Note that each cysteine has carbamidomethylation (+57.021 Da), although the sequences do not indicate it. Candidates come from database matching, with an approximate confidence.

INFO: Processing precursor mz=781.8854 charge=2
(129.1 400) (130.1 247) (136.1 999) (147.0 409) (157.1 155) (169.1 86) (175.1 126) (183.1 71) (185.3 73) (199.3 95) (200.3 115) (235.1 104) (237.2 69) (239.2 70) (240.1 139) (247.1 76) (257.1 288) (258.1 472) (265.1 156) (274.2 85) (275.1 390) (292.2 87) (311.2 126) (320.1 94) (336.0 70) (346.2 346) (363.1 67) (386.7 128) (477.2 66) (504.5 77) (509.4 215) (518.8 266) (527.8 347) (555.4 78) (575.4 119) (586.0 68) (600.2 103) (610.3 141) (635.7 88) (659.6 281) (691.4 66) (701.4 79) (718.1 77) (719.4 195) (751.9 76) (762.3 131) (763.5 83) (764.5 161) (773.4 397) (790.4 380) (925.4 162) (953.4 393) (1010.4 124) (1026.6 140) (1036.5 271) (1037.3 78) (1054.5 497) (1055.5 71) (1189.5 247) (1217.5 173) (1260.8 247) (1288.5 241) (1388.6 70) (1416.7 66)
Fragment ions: 147.0 is y1; 275.1 is y2; 346.2 is y3; 509.4 is y4; 610.3 is y5; 320.1 is b2; 575.4 is b5; 719.4 is b7; 790.4 is b8; 953.4 is b9; 477.2 is b9++; 1054.5 is b10; 527.8 is b10++; 1217.5 is b11; 1288.5 is b12; 1416.7 is b13; 257.1 is y2-H2O; 258.1 is y2-NH3; 701.4 is b7-H2O; 1036.5 is b10-H2O; 129.1 is a1; 292.2 is a2; 691.4 is a7; 762.3 is a8; 925.4 is a9; 136.1 is imm. Y; 1037.3 is b10-H2O 13C; 1055.5 is b10 13C
Candidates, best first:
- RYPSAGSAYTYAQK	0.99
Elemental formula: C70H103N19O22; Calculated mass: 1561.7525 Da; Precursor error: +2.4 ppm; Share of listed intensity explained: 61%; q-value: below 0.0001; Observed mass: 1561.756 Da; Stretches of unproven order: R1-Y2, P3-A5, G6-S7

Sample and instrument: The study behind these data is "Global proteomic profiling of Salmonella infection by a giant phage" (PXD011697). Organism(s): Salmonella phage SPN3US. Recorded for this sample: material: cells; medium: M9CA medium with glucose. The proteins underwent trypsin digestion. Instrument for these spectra: Orbitrap Fusion Lumos. Low-resolution MS/MS; allow 0.5 m/z on fragment masses.